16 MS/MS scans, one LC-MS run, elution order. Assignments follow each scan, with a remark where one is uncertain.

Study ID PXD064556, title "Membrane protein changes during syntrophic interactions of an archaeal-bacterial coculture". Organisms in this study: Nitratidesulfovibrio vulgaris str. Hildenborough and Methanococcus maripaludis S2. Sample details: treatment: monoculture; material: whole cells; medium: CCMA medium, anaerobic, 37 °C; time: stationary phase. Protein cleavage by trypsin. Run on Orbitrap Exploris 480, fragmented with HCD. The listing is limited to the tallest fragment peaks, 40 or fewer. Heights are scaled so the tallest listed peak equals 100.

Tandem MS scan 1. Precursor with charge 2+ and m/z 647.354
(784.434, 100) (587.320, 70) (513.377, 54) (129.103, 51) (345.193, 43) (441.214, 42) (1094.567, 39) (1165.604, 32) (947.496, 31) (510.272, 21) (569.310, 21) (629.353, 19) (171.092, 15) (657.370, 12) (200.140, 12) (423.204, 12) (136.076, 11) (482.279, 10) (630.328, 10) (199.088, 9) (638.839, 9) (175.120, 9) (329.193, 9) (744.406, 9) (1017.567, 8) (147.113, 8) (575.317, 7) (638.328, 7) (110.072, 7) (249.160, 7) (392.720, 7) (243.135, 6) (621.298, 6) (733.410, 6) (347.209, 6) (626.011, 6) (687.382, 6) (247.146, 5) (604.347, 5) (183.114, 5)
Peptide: IYNAVTIEDKK (prob. 0.35)
Fragment annotation:
129.10  y1-H2O
136.08  immonium Y
147.11  y1
249.16  a2
638.84  parent-NH3++
733.41  y6
1017.57  y9

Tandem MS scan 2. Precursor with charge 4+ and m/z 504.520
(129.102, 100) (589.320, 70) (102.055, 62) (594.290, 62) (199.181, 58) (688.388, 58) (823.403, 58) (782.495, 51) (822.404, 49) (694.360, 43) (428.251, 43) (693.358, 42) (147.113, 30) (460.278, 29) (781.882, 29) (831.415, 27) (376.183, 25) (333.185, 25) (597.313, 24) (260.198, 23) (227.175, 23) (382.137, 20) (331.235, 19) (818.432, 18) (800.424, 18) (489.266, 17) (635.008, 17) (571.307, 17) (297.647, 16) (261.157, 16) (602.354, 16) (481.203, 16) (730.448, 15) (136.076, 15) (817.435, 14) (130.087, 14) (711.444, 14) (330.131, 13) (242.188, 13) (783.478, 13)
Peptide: KLGEIVAM(+15.99)TGDGVNDAPALK (prob. 0.85)
Fragment annotation:
102.06  immonium E
129.10  y1-H2O
130.09  y1-NH3
147.11  y1
242.19  b2
260.20  y2
331.24  y3
428.25  b4
711.44  b7
Likely interfering peptide: IVHEDVEVEEALK [z=3] - y4 460.28, y5 589.32, b5 594.29, y6 688.39, b6 693.36, y7 817.44, b7 822.40

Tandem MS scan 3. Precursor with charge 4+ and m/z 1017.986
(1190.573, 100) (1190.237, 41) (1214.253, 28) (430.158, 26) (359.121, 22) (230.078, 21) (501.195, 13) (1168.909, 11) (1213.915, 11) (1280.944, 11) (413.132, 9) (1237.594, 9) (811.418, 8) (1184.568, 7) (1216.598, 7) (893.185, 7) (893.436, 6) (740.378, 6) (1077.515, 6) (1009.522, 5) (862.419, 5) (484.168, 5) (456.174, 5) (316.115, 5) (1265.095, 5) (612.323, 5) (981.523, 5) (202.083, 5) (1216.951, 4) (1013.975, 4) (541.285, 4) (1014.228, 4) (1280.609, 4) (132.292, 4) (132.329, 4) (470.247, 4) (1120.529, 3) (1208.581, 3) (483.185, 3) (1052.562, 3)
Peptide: NDEAAPLELRGPNYPNYAM(+15.99)NVGHQGEYAGIAQAAHSAR (prob. 0.90)
Fragment annotation:
202.08  a2
230.08  b2
316.12  internal DEA
359.12  b3
413.13  b4-NH3
430.16  b4
470.25  y4
483.19  b5-H2O
484.17  b5-NH3
501.20  b5
541.29  y5
612.32  y6
740.38  y7
811.42  y8
862.42  y17++
981.52  y10
1052.56  y11
1190.24  y33+++
1190.57  y33+++ iso1
1213.92  y34+++
1214.25  y34+++ iso1
1237.59  y35+++
1265.10  y24++
1280.61  y36+++
1280.94  y36+++ iso1

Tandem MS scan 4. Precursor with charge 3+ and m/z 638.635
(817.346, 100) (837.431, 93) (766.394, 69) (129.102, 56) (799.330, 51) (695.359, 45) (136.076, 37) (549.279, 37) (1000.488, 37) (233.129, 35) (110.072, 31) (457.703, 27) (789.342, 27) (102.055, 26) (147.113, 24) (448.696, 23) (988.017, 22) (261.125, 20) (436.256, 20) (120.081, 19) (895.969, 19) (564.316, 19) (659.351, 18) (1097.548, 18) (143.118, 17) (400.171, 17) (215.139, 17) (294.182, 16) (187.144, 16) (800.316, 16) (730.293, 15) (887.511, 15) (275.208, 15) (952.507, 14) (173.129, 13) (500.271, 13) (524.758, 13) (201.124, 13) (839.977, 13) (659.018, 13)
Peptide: NQRDESSPYAAMQAAFK (prob. 0.99)
Fragment annotation:
102.06  immonium E
120.08  immonium F
129.10  y1-H2O
136.08  immonium Y
147.11  y1
233.13  internal PY-CO
261.13  internal PY
294.18  y2
400.17  b7-H2O++
436.26  y4
448.70  b8-H2O++
457.70  b8++
549.28  y10++
564.32  y5
695.36  y6
766.39  y7
799.33  b7-H2O
800.32  b7-NH3
817.35  b7
837.43  y8
1000.49  y9
1097.55  y10

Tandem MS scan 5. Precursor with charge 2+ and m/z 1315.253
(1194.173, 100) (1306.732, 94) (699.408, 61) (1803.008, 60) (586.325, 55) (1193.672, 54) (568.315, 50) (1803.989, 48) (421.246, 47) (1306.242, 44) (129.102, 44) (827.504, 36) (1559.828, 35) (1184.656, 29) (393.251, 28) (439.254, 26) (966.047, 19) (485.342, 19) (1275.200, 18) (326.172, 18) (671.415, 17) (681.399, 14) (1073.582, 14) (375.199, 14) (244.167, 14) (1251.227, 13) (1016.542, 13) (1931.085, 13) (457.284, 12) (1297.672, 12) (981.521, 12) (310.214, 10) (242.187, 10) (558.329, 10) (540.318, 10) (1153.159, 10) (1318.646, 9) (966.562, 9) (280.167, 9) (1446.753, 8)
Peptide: EPVIFLKPTSSIIYNEEAIKIPK (prob. 0.90)
Fragment annotation:
129.10  y1-H2O
242.19  internal LK
244.17  y2
310.21  internal PVI
326.17  b3
421.25  b4-H2O
439.25  b4
457.28  internal PVIF
485.34  y4
558.33  a5
568.32  b5-H2O
586.33  b5
671.42  a6
681.40  b6-H2O
699.41  b6
827.50  b7
966.05  y17++
1016.54  b18++
1184.66  b21-H2O++
1193.67  b21++
1194.17  b21++ iso1
1306.24  parent-H2O++
1306.73  parent-NH3++
1803.01  y16
1931.09  y17

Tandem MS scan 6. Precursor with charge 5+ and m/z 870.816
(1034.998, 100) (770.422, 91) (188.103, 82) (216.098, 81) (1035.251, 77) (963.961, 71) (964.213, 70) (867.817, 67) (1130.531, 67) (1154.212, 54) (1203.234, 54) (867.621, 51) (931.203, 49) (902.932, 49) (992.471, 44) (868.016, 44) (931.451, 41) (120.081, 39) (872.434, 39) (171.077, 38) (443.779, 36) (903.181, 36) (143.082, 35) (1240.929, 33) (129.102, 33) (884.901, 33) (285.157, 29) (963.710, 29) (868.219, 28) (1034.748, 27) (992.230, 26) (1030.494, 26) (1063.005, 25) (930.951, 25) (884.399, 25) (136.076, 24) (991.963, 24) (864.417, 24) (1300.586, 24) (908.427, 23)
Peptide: NTGNLMLFAGDQKIEHLNNDFYGENISKDDADPEHLFK (prob. 0.60)
Fragment annotation:
120.08  immonium F
129.10  y1-H2O
136.08  immonium Y
188.10  a2
216.10  b2
770.42  y6
1063.01  y18++

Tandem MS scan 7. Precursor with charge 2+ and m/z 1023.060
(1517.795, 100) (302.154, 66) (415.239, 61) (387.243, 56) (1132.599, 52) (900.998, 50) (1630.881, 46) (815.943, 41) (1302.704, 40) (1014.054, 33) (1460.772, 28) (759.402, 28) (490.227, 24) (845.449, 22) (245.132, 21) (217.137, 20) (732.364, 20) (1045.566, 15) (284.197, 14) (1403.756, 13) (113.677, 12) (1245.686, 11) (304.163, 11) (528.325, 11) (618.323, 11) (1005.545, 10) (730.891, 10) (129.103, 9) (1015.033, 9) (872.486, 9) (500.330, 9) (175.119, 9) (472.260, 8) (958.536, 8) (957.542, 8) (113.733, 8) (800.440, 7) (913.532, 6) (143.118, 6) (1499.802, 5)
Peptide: MIGIIGGTGISSILNKGEER (prob. 0.99)
Fragment annotation:
175.12  y1
217.14  a2
245.13  b2
284.20  internal IGI
302.15  b3
304.16  y2
387.24  a4
415.24  b4
490.23  y4
500.33  a5
528.33  b5
618.32  y5
730.89  y14++
732.36  y6
759.40  y15++
800.44  b9
815.94  y16++
845.45  y7
872.49  y17++
901.00  y18++
957.54  y19++
958.54  y8
1014.05  parent-H2O++
1045.57  y9
1132.60  y10
1245.69  y11
1302.70  y12
1403.76  y13
1460.77  y14
1517.80  y15
1630.88  y16

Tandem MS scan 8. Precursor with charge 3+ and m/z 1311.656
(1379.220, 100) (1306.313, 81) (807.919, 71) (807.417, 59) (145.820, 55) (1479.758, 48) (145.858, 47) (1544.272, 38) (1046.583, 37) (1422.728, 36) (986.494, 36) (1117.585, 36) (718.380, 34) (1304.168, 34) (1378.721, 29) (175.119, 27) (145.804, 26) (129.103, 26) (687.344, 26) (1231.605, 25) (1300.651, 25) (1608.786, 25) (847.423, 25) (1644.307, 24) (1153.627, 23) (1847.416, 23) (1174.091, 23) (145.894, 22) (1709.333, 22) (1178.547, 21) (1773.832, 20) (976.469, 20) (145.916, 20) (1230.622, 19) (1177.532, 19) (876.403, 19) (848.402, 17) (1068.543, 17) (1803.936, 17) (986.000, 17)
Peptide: KIFEEAEENSPSIIFIDEIDAVAPKRDEASGEVER (prob. 0.60)
Fragment annotation:
175.12  y1
718.38  b6
807.42  y15++
807.92  y15++ iso1
847.42  b7
876.40  y8
976.47  b8
986.00  y18++
986.49  y18++ iso1
1177.53  b10
1378.72  y25++

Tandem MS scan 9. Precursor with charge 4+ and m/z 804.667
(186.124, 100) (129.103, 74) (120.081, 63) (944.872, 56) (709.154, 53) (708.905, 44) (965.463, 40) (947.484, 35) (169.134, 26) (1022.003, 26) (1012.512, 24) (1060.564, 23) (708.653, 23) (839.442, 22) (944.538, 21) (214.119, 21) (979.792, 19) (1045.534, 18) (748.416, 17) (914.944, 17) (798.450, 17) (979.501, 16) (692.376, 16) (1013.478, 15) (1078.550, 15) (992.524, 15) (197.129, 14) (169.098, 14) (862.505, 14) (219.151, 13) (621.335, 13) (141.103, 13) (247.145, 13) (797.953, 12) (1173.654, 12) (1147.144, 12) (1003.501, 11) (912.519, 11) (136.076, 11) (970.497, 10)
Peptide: KVEYLGAGEILLTSMDADGTKDGYDLVLTK (prob. 0.60)
Fragment annotation:
129.10  y1-H2O
136.08  immonium Y
914.94  y17++
947.48  b9
965.46  y18++
1013.48  y19-NH3++
1022.00  y19++
1060.56  b10
1078.55  y20++
1173.65  b11

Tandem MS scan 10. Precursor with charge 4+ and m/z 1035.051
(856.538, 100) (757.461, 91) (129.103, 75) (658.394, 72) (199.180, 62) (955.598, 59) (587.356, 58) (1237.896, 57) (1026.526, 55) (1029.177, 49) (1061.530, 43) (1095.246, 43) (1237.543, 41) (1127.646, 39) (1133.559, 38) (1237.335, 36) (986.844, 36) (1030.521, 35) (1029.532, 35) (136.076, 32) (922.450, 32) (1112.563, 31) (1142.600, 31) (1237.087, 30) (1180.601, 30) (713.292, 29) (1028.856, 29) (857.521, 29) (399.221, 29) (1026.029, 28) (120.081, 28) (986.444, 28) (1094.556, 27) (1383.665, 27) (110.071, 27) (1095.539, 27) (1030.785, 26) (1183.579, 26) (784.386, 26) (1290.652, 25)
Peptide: EMSVEHPAAKMLIEVAKTQEKEVGDGTTTAVVVAGELLR (prob. 0.60)
Fragment annotation:
110.07  immonium H
587.36  y5
658.39  y6
713.29  b6
757.46  y7
856.54  y8
955.60  y9
1030.79  parent-NH3++++
1061.53  b30+++
1094.56  b31+++

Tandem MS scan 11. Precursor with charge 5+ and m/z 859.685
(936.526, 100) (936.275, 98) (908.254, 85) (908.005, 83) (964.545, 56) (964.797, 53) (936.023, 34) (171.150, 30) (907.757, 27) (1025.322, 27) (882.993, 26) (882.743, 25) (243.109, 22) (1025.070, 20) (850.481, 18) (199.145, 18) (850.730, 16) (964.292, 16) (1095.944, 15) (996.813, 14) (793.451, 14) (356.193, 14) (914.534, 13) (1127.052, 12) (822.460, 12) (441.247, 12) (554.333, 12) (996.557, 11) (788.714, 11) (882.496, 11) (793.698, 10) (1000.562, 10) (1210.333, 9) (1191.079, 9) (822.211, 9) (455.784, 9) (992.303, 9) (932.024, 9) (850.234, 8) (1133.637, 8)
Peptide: VVNQLLTELDGLEEPKDVVIIAATNRPDILDQALLRPGR (prob. 0.60)
Fragment annotation:
171.15  a2
199.15  b2
441.25  b4
455.78  y8++
554.33  b5
914.53  y25+++
1000.56  y27+++

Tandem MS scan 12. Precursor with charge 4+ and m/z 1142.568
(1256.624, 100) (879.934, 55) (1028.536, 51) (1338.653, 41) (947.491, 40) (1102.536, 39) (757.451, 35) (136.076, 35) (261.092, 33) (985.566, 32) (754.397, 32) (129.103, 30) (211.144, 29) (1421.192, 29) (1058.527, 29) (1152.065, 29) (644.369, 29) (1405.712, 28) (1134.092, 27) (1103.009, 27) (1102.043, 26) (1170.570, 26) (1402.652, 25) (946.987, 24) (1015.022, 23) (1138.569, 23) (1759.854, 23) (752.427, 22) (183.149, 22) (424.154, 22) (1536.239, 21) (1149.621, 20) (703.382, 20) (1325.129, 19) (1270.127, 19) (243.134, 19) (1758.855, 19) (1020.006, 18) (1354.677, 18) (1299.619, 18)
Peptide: VSTDKLIDIYKEMVEQYPIVSIEDPLFEEDFEGFKTATK (prob. 0.90)
Fragment annotation:
129.10  y1-H2O
136.08  immonium Y
183.15  internal PI-CO
211.14  internal PI
243.13  internal IE
261.09  internal EM
644.37  b6
703.38  b12++
752.43  y7
757.45  b7
879.93  y15++
946.99  b16++
947.49  b16++ iso1
985.57  b9
1020.01  b17-NH3++
1028.54  y9
1058.53  y18++
1102.04  y19++
1102.54  y19++ iso1
1256.62  y22++
1758.86  y15
1759.85  y15 iso1

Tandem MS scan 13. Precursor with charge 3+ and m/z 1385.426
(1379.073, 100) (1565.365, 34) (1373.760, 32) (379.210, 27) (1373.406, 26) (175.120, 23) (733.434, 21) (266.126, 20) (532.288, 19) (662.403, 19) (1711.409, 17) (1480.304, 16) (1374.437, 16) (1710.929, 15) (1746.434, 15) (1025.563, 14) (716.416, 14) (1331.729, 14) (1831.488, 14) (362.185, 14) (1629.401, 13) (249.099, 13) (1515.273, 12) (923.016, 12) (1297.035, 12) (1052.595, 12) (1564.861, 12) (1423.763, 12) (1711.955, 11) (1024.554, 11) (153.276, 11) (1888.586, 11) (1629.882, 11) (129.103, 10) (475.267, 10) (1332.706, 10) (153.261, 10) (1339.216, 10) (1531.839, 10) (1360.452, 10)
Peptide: QHLLGLAYQGLNADNLVIDFIKSNAKGTVGSVVETVVDR (prob. 0.60)
Fragment annotation:
175.12  y1
249.10  b2-NH3
266.13  b2
362.19  b3-NH3
379.21  b3
475.27  b4-NH3
532.29  b5-NH3
662.40  b6
716.42  b7-NH3
733.43  b7
1024.55  b9
1423.76  y27++
1629.88  y31++
1711.41  y32++

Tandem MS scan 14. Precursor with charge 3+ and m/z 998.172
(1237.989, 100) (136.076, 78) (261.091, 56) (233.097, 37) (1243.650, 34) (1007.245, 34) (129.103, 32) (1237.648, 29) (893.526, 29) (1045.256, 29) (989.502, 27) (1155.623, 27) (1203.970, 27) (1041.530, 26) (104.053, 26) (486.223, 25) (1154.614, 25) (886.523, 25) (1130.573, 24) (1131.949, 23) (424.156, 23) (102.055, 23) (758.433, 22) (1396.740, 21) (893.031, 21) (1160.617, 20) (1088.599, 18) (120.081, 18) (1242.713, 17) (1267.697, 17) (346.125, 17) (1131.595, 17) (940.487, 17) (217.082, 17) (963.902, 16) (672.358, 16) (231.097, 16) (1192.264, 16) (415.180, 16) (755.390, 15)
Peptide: GMDFGSSGVTEKVVNQLLTELDGLEEPK (prob. 0.60)
Fragment annotation:
102.06  immonium E
104.05  immonium M
120.08  immonium F
129.10  y1-H2O
672.36  y6
1130.57  y10
1243.65  y11

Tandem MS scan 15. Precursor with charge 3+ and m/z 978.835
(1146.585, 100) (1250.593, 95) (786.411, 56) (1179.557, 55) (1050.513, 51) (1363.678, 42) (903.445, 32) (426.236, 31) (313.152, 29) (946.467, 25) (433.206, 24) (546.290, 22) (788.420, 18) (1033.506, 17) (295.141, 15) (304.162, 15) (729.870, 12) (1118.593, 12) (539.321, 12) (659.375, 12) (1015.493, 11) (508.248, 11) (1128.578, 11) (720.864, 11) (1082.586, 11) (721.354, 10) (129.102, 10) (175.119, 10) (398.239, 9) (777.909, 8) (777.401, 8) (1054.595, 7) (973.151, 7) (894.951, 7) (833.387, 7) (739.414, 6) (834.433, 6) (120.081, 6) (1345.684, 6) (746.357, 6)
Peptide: VDM(+15.99)DRISISLPTNLLAEFDEIIEER (prob. 0.99)
Fragment annotation:
120.08  immonium F
175.12  y1
295.14  internal PTN-H2O
304.16  y2
313.15  internal PTN
426.24  internal LPTN
433.21  y3
508.25  b9-H2O++
539.32  internal PTNLL
546.29  y4
659.38  y5
720.86  b13-H2O++
721.35  b13-NH3++
729.87  b13++
746.36  b6
777.40  b14-H2O++
777.91  b14-H2O++ iso1
786.41  b14++
788.42  y6
833.39  b7
834.43  b15-NH3++
894.95  y15++
903.45  y7
946.47  b8
973.15  parent-NH3+++
1015.49  b9-H2O
1033.51  b9
1050.51  y8
1082.59  b10-CH4SO
1118.59  a10
1128.58  b10-H2O
1146.59  b10
1179.56  y9
1250.59  y10
1363.68  y11

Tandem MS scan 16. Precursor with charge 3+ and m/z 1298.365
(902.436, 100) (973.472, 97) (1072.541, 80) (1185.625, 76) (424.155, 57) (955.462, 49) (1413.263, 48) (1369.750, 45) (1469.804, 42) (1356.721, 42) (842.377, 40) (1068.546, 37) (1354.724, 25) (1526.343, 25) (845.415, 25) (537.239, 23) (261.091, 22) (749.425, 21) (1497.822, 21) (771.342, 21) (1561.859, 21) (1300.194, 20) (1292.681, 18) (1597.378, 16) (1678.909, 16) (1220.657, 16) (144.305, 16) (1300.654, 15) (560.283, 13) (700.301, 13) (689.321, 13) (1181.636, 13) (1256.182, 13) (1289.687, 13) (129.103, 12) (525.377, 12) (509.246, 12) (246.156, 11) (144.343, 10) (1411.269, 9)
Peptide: MEYIYAALLLNSAGKEITEDAVKAILVAGGVEANEAR (prob. 0.90)
Fragment annotation:
246.16  y2
261.09  b2
424.16  b3
509.25  a4
537.24  b4
560.28  y5
689.32  y6
700.30  b5
749.43  y15++
771.34  b6
842.38  b7
845.42  y8
902.44  y9
955.46  b8
973.47  y10
1068.55  b9
1072.54  y11
1181.64  b10
1185.63  y12
1220.66  y24++
1256.18  y25++
1292.68  parent-NH3+++
1354.72  b25++
1356.72  y27++
1369.75  y14
1411.27  b26++
1413.26  y28++
1469.80  y29++
1526.34  y30++
1561.86  y31++
1597.38  y32++
1678.91  y33++